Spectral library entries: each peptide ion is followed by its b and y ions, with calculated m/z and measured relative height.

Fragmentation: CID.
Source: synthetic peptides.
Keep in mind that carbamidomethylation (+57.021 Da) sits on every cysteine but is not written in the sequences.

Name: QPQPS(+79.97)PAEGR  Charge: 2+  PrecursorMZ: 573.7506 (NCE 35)
175.119 : 3 <y1>
226.119 : 3 <b2>
232.140 : 56 <y2>
348.639 : 5 <y6^2+>
354.177 : 6 <b3>
361.183 : 18 <y3>
397.166 : 25 <y7^2+>
432.220 : 2 <y4>
451.230 : 2 <b4>
461.195 : 11 <y8^2+>
509.721 : 8 <y9^2+>
529.273 : 34 <y5>
618.228 : 2 <b5>
696.271 : 12 <y6>
715.281 : 2 <b6>
786.318 : 5 <b7>
793.324 : 100 <y7>
915.361 : 4 <b8>
921.383 : 1 <y8>
1018.435 : 1 <y9>

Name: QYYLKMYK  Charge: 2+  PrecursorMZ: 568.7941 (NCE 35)
292.129 : 32 <b2>
310.176 : 39 <y2>
341.701 : 3 <y5^2+>
414.210 : 3 <b6^2+>
423.233 : 22 <y6^2+>
441.217 : 44 <y3>
455.193 : 19 <b3>
495.741 : 19 <b7^2+>
504.765 : 11 <y7^2+>
682.396 : 26 <y5>
696.372 : 6 <b5>
827.412 : 8 <b6>
845.459 : 100 <y6>
990.475 : 25 <b7>
1008.522 : 12 <y7>

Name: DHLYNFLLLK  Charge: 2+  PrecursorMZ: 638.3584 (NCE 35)
253.093 : 66 <b2>
260.197 : 11 <y2>
366.177 : 49 <b3>
373.281 : 11 <y3>
374.242 : 4 <y6^2+>
395.680 : 1 <b6^2+>
452.222 : 5 <b7^2+>
455.773 : 1 <y7^2+>
486.365 : 8 <y4>
508.764 : 6 <b8^2+>
512.315 : 4 <y8^2+>
529.241 : 27 <b4>
565.306 : 5 <b9^2+>
580.845 : 41 <y9^2+>
633.433 : 1 <y5>
747.476 : 31 <y6>
790.352 : 13 <b6>
903.436 : 16 <b7>
910.540 : 100 <y7>
1016.520 : 23 <b8>
1023.624 : 96 <y8>
1129.604 : 14 <b9>

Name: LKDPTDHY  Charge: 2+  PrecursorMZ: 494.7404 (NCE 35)
182.081 : 4 <y1>
227.637 : 2 <b4^2+>
242.186 : 30 <b2>
319.140 : 9 <y2>
357.213 : 33 <b3>
374.151 : 1 <y6^2+>
404.203 : 25 <b7^2+>
434.167 : 3 <y3>
438.198 : 26 <y7^2+>
454.266 : 1 <b4>
535.215 : 3 <y4>
632.267 : 75 <y5>
670.341 : 7 <b6>
747.294 : 100 <y6>
807.400 : 8 <b7>
875.389 : 2 <y7>

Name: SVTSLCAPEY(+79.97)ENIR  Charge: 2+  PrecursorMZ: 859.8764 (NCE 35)
288.203 : 2 <y2>
375.187 : 1 <b4>
402.246 : 2 <y3>
488.271 : 5 <b5>
500.710 : 3 <y7^2+>
531.289 : 5 <y4>
616.244 : 6 <y9^2+>
648.302 : 8 <b6>
672.786 : 3 <y10^2+>
716.302 : 12 <y11^2+>
719.339 : 11 <b7>
766.826 : 34 <y12^2+>
774.318 : 5 <y5>
816.392 : 31 <b8>
903.361 : 2 <y6>
945.435 : 3 <b9>
1000.414 : 100 <y7>
1071.451 : 50 <y8>
1188.464 : 5 <b10>
1231.481 : 27 <y9>
1317.507 : 2 <b11>
1344.565 : 6 <y10>
1431.597 : 3 <y11>
1544.634 : 3 <b13>

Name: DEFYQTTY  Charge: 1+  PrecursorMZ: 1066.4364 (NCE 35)
392.145 : 14 <b3>
512.235 : 13 <y4>
555.209 : 17 <b4>
675.298 : 14 <y5>
683.267 : 31 <b5>
784.315 : 64 <b6>
822.367 : 11 <y6>
885.362 : 100 <b7>

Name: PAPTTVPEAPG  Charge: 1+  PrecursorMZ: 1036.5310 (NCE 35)
367.198 : 6 <b4>
468.245 : 3 <b5>
470.225 : 32 <y5>
567.314 : 52 <b6>
569.293 : 3 <y6>
664.366 : 7 <b7>
793.409 : 7 <b8>
864.446 : 100 <b9>
868.441 : 22 <y9>
961.499 : 3 <b10>

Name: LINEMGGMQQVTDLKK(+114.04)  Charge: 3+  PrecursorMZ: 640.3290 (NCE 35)
227.175 : 11 <b2>
251.671 : 1 <y3^2+>
261.156 : 5 <y1>
341.218 : 4 <b3>
359.708 : 2 <y5^2+>
389.251 : 7 <y2>
409.243 : 3 <y6^2+>
470.261 : 7 <b4>
473.272 : 4 <y7^2+>
502.335 : 16 <y3>
537.301 : 7 <y8^2+>
601.301 : 26 <b5>
602.821 : 21 <y9^2+>
617.362 : 13 <y4>
631.332 : 24 <y10^2+>
658.323 : 4 <b6>
659.843 : 23 <y11^2+>
715.344 : 3 <b7>
718.409 : 36 <y5>
725.363 : 27 <y12^2+>
789.884 : 17 <y13^2+>
817.478 : 14 <y6>
829.916 : 3 <b15^2+>
846.385 : 100 <b8>
903.448 : 7 <y15^2+>
945.536 : 2 <y7>
974.443 : 3 <b9>
1102.502 : 7 <b10>
1201.570 : 1 <b11>
1530.729 : 1 <b14>

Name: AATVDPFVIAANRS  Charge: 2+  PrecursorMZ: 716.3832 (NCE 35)
244.129 : 4 <b3>
343.198 : 5 <b4>
376.194 : 9 <y3>
447.231 : 20 <y4>
458.225 : 22 <b5>
487.775 : 7 <y9^2+>
518.268 : 47 <y5>
545.288 : 5 <y10^2+>
555.277 : 4 <b6>
594.822 : 9 <y11^2+>
631.352 : 40 <y6>
645.346 : 22 <y12^2+>
663.862 : 47 <b13^2+>
680.865 : 4 <y13^2+>
702.346 : 7 <b7>
730.421 : 9 <y7>
801.414 : 20 <b8>
877.489 : 4 <y8>
914.498 : 18 <b9>
974.542 : 100 <y9>
985.535 : 7 <b10>
1056.572 : 4 <b11>
1089.569 : 55 <y10>
1170.615 : 2 <b12>
1188.637 : 7 <y11>

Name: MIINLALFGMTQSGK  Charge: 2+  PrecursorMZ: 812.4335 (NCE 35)
291.166 : 6 <y3>
354.671 : 18 <y7^2+>
358.216 : 4 <b3>
419.225 : 10 <y4>
428.205 : 2 <y8^2+>
472.259 : 12 <b4>
484.747 : 4 <y9^2+>
520.273 : 22 <y5>
576.808 : 4 <y11^2+>
585.343 : 22 <b5>
633.829 : 6 <y12^2+>
651.313 : 28 <y6>
656.380 : 36 <b6>
690.371 : 32 <y13^2+>
708.334 : 100 <y7>
746.913 : 8 <y14^2+>
769.464 : 64 <b7>
855.403 : 86 <y8>
916.532 : 50 <b8>
968.487 : 70 <y9>
973.554 : 14 <b9>
1039.524 : 64 <y10>
1104.594 : 14 <b10>
1152.608 : 10 <y11>
1205.642 : 8 <b11>
1266.651 : 14 <y12>
1333.701 : 6 <b12>
1379.735 : 8 <y13>
1420.733 : 10 <b13>
1477.754 : 6 <b14>

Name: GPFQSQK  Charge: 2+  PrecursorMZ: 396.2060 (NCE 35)
147.113 : 18 <y1>
155.081 : 33 <b2>
245.635 : 2 <y4^2+>
275.171 : 7 <y2>
302.150 : 27 <b3>
319.169 : 47 <y5^2+>
362.203 : 59 <y3>
367.695 : 73 <y6^2+>
430.208 : 28 <b4>
490.262 : 58 <y4>
517.241 : 7 <b5>
637.330 : 100 <y5>
645.299 : 18 <b6>

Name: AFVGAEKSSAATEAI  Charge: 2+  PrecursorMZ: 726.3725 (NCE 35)
219.113 : 1 <b2>
318.181 : 3 <b3>
332.182 : 3 <y3>
375.203 : 2 <b4>
433.229 : 7 <y4>
446.240 : 5 <b5>
504.266 : 5 <y5>
510.261 : 2 <b11^2+>
560.785 : 4 <b12^2+>
575.304 : 13 <y6>
617.320 : 26 <y13^2+>
625.307 : 53 <b13^2+>
660.825 : 100 <b14^2+>
662.336 : 5 <y7>
690.854 : 1 <y14^2+>
703.377 : 8 <b7>
749.368 : 2 <y8>
790.409 : 5 <b8>
877.463 : 15 <y9>
948.479 : 15 <b10>
1006.505 : 5 <y10>
1019.516 : 28 <b11>
1077.542 : 3 <y11>
1120.563 : 14 <b12>
1134.564 : 8 <y12>
1249.606 : 8 <b13>
1320.643 : 2 <b14>